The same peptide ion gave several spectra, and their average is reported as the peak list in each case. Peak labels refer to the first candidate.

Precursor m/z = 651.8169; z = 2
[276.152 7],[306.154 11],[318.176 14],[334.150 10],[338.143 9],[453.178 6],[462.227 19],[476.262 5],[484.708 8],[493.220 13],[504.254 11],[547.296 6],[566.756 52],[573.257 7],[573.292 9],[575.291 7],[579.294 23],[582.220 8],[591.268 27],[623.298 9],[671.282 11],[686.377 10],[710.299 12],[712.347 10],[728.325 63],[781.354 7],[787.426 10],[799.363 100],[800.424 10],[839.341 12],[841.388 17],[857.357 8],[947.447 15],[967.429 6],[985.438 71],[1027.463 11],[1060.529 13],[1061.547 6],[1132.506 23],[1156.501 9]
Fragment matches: 276.152 y2 +EK | 462.227 y3 +W | 591.268 y4 +E | 728.325 y5 +H | 799.363 y6 +A | 985.438 y7 +W | 493.220 y7^2 | 1132.506 y8 +F | 566.756 y8^2 | 623.298 y9^2 +L | 318.176 b3 +GLF | 504.254 b4 +W | 575.291 b5 +A | 712.347 b6 +H | 841.388 b7 +E | 1027.463 b8 +W | 1156.501 b9 +E | 573.257 y4-18 | 781.354 y6-18 | 967.429 y7-18 | 484.708 y7-17^2 | 476.262 a4 | 547.296 a5 | 306.154 FW-28 internal | 334.150 FW internal | 338.143 AHE internal | 453.178 HEW internal | 582.220 HEWE internal
Plausible peptides:
1) GLFWAHEWEK | 99%
Chemical formula: C64H83N15O15 | Calculated monoisotopic mass: 1301.6193 Da | Explained intensity: 80% | Cleavages seen: 9 of 9 | Residues whose order the peaks leave open: none

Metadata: Species: Zea mays. The technique used to fragment the peptides was CID.